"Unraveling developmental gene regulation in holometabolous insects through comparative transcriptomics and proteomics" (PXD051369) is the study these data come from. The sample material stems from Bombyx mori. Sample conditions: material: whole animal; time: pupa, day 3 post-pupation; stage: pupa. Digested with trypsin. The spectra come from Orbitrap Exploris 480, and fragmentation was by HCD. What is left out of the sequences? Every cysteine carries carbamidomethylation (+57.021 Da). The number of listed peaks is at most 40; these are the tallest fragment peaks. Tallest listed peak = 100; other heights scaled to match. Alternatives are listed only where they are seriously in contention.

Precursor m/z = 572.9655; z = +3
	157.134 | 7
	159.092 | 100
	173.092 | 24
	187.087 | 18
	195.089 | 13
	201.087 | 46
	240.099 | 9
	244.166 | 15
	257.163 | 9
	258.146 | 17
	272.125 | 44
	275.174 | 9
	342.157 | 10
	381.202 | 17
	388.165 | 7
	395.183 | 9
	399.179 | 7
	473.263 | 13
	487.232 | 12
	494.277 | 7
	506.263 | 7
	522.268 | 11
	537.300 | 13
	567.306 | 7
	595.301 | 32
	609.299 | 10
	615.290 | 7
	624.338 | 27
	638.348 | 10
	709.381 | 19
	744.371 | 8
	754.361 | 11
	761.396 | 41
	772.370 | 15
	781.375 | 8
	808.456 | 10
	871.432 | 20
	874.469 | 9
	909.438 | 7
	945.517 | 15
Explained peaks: y2 (244.17), y5 (638.35), y6 (709.38), y7 (808.46), b2 (195.09), b3 (342.16), b4 (399.18), b6 (595.30), b7 (781.38), b8 (909.44), a6 (567.31), int. WAH (395.18), imm(W) (159.09)
Call: GHFGPVWQVAWAHPK - 98%
PTMs: none | Elemental formula: C84H113N23O17 | Calculated mass: 1715.8685 Da | Mass error: +3.6 ppm | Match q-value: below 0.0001 | Protein's organism: Bombyx mori | Precursor neutral mass: 1715.875 Da